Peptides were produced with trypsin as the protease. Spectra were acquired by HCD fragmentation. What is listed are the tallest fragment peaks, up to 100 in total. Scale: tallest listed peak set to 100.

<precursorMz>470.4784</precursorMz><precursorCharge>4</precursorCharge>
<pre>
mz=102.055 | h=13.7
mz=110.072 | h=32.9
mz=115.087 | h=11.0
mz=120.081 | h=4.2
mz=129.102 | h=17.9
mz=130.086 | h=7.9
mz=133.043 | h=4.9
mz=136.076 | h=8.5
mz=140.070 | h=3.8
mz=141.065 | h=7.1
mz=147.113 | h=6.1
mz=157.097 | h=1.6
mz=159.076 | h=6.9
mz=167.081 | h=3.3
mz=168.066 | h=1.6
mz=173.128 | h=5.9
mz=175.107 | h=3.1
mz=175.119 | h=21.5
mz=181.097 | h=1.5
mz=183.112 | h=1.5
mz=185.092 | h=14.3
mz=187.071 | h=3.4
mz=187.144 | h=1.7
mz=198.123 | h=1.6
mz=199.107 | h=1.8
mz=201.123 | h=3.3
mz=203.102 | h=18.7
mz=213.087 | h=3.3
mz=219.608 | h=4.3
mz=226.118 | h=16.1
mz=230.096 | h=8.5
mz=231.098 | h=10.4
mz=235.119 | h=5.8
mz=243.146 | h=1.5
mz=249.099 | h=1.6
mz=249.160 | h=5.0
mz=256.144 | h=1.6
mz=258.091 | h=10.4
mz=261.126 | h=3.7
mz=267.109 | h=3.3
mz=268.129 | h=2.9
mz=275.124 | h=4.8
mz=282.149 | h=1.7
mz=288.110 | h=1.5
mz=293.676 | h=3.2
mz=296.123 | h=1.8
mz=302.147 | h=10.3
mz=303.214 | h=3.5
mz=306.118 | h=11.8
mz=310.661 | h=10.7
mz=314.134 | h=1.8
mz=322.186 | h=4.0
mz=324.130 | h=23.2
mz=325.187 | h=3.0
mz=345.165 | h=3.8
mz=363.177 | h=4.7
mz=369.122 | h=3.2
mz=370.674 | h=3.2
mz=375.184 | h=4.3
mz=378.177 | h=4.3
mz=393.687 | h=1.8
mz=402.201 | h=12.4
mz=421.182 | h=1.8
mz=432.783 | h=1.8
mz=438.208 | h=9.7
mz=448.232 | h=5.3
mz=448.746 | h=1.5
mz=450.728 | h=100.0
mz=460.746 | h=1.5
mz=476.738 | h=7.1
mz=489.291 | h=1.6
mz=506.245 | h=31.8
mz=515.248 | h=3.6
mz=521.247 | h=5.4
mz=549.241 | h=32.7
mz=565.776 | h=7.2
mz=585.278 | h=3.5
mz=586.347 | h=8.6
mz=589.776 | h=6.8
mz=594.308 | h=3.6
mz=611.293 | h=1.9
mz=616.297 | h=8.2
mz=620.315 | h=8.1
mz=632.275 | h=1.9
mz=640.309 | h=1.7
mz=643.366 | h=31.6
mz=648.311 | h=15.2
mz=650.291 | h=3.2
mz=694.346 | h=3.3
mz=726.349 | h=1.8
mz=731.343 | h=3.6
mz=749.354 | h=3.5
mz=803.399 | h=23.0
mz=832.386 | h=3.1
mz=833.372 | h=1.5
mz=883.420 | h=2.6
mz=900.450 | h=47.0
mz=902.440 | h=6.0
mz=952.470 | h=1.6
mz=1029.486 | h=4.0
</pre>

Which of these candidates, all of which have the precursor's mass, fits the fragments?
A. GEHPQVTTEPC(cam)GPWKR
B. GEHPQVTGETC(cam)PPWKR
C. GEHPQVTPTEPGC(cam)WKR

Chosen: A (GEHPQVTTEPC(cam)GPWKR). Ion matches (b and y): 23 for A, 15 for B and 16 for C.

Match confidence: 0.99
Assignments: y7++ (450.73); y7 (900.45); imm. H (110.07); b5 (549.24); y8-H2O++ (506.25); y5 (643.37); b3 (324.13); y6 (803.40); y1 (175.12); internal TT (203.10); internal PQ (226.12); b6 (648.31); internal TT-H2O (185.09); imm. E (102.06); y6++ (402.20); b3-H2O (306.12); internal PC(cam) (258.09); internal TE (231.10); y4 (586.35); internal PC(cam)-CO (230.10); y10++ (616.30); a6 (620.32); y9++ (565.78); a2 (159.08); y15-H2O++ (902.44); internal VT-CO (173.13); internal HP (235.12); a5 (521.25); imm. C(cam) (133.04); b5++ (275.12); internal HPQ (363.18); b7++ (375.18); y5++ (322.19); y8 (1029.49); y8++ (515.25); b7-H2O (731.34); b7 (749.35); y2 (303.21); b2 (187.07); internal TE-H2O (213.09); internal EH (267.11); internal VT (201.12); y4++ (293.68); internal TT-CO (175.11); b8-H2O (832.39); internal PQV (325.19); y7-NH3 (883.42); b4 (421.18); y6-NH3++ (393.69); internal PQ-CO (198.12); y3 (489.29); internal EH-H2O (249.10); internal VT-H2O (183.11); b8-NH3 (833.37)